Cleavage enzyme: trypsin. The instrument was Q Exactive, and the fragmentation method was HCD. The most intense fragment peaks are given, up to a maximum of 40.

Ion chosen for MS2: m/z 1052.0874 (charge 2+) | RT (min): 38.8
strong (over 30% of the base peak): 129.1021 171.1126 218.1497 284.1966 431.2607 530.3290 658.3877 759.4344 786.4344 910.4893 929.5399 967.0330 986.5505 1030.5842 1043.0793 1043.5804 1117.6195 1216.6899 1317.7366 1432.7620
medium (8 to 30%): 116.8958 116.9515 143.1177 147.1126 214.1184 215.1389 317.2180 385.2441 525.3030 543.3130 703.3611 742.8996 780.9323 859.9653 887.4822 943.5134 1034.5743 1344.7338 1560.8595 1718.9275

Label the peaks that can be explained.
147.1126 y1
218.1497 y2
317.2180 y3
431.2607 y4
530.3290 y5
658.3877 y7
759.4344 y8
929.5399 y10
1030.5842 y11
1117.6195 y12
1216.6899 y13
1317.7366 y14
1432.7620 y15
1560.8595 y16
780.9323 y16++
1718.9275 y18
859.9653 y18++
910.4893 y19++
967.0330 y20++
171.1126 b2
284.1966 b3
385.2441 b4
543.3130 b6
786.4344 b8
887.4822 b9
986.5505 b10
1344.7338 b14
943.5134 b20++
129.1021 y1-H2O
525.3030 b6-H2O
742.8996 b16-H2O++
143.1177 a2
1043.0793 prec-H2O++
1043.5804 prec-NH3++
214.1184 internal-VN
215.1389 internal-LT

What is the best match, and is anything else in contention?
AVLTGTKDTVSTGLTGAVNVAK (almost certain)

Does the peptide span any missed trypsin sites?
Yes; the enzyme missed 1, after K7.

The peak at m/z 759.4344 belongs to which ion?
It is y8 at m/z 759.4344: the last 8 residues (TGAVNVAK), charge 1+.